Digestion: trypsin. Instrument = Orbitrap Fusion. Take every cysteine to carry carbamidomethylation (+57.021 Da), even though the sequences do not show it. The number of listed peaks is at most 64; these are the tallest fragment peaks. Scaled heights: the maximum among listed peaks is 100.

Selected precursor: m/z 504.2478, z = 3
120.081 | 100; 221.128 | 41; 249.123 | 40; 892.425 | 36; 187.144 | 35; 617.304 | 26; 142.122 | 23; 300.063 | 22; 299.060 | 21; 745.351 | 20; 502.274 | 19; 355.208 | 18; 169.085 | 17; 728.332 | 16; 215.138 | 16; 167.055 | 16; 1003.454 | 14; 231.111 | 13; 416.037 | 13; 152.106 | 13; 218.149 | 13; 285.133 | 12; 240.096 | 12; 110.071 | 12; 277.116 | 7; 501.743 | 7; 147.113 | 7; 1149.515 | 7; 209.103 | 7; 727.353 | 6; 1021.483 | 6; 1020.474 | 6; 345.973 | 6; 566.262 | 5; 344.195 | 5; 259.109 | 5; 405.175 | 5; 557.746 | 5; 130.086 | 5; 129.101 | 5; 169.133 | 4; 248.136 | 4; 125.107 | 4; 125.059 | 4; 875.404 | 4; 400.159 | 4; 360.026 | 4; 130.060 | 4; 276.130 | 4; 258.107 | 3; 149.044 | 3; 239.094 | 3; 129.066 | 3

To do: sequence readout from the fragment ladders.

The precursor m/z of 504.2478 at charge 3+ translates to a neutral mass of 1509.722 Da.

For the y series, read from the C-terminus and start from water plus a proton (19.018):
y1 147.113: +128.095 = K
y2 218.149: +71.036 = A
y3 355.208: +137.059 = H
y4 502.274: +147.066 = F
y5 617.304: +115.030 = D
y6 745.351: +128.047 = Q
y7 892.425: +147.074 = F
y8 1020.474: +128.049 = Q
y9 1149.515: +129.041 = E
How far from the last y ion to MH+? 361.21 = residues not identified by this step

From these steps alone: [gap 361.21]EQFQDFHAK.

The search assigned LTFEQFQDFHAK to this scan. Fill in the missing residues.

361.21 Da is LTF, whose residues add up to 361.200.
Whole peptide: calculated 1509.725 Da, measured 1509.722.

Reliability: 99%
Labelled peaks: 110.071 [imm(H)] | 120.081 [imm(F)] | 129.101 [y1-18] | 130.086 [y1-17] | 147.113 [y1] | 187.144 [a2] | 209.103 [internal HA] | 215.138 [b2] | 218.149 [y2] | 221.128 [internal TF-28] | 231.111 [internal TF-18] | 240.096 [internal EQ-18] | 248.136 [internal QF-28] | 249.123 [internal TF] | 258.107 [internal EQ] | 276.130 [internal QF] | 277.116 [internal FE] | 285.133 [internal FH] | 344.195 [b3-18] | 355.208 [y3] | 400.159 [internal DFH] | 405.175 [internal FEQ] | 501.743 [y8-18(2+)] | 502.274 [y4] | 566.262 [y9-18(2+)] | 617.304 [y5] | 727.353 [y6-18] | 728.332 [y6-17] | 745.351 [y6] | 875.404 [y7-17] | 892.425 [y7] | 1003.454 [y8-17] | 1020.474 [y8] | 1021.483 [y8 iso1] | 1149.515 [y9]